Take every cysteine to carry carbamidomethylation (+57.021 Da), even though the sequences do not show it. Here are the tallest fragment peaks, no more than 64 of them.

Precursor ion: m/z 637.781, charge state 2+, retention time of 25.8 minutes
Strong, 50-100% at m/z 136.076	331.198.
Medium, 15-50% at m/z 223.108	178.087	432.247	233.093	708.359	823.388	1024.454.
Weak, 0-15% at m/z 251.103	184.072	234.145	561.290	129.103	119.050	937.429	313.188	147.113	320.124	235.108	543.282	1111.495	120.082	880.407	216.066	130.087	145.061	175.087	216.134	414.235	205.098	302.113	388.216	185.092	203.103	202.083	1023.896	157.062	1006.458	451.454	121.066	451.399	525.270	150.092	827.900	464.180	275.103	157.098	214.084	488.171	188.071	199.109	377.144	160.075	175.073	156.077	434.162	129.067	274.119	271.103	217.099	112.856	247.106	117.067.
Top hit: YSSGGN(deam)FETPSK (99%)
Explained intensity: 81%; From protein: Occludin (OCLN, Q16625); Residues: 368-379; Organism: Homo sapiens; Order taken from the database: none
Assigned peaks:
117.07: int SG-28
120.08: F immonium
129.10: y1-18
130.09: y1-17
136.08: Y immonium
145.06: int SG
147.11: y1
157.06: int SS-18
157.10: int PS-28
175.07: int SS
184.07: int SGG-18
185.09: int PS
199.11: int TP
202.08: int SGG
216.13: y2-18
223.11: a2
233.09: b2-18
234.15: y2
251.10: b2
313.19: y3-18
320.12: b3-18
331.20: y3
377.14: b4-18
414.24: y4-18
432.25: y4
543.28: y5-18
561.29: y5
708.36: y6
823.39: y7
880.41: y8
937.43: y9
1006.46: y10-18
1024.45: y10
1111.50: y11

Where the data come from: The material is from Homo sapiens. Peptides were generated by digestion with trypsin. Fragmentation | HCD.